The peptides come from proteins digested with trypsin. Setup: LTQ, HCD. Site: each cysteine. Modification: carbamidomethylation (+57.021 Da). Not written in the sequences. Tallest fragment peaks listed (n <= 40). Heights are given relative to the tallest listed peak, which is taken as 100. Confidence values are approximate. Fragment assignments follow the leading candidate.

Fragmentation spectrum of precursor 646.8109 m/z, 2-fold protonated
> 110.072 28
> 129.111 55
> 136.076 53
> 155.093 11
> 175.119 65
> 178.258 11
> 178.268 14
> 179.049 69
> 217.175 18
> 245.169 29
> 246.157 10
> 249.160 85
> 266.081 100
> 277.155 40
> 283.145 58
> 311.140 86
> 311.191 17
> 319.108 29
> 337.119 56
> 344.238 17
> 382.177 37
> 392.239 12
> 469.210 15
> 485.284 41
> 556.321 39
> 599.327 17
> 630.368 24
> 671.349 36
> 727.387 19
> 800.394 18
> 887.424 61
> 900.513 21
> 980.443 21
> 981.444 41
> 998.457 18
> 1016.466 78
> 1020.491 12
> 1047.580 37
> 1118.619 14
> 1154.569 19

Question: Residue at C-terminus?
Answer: Arginine, R.

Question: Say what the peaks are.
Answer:
175.119,y1 +R
246.157,y2 +A
485.284,y5 +PAA
556.321,y6 +A
671.349,y7 +D
800.394,y8 +Q[Deamidated]
887.424,y9 +S
1016.466,y10 +E
277.155,b2 +YL
998.457,y10-H2O
249.160,a2
136.076,imm Y

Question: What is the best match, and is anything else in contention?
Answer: YLESQ[Deamidated]DAPAAAR
P(correct): 0.99
Not ruled out: none in contention

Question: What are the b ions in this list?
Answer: b2.

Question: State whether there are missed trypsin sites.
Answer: Count: 0.

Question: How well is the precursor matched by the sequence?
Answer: Calculation gives m/z 646.8095, hence an error of +2.2 ppm.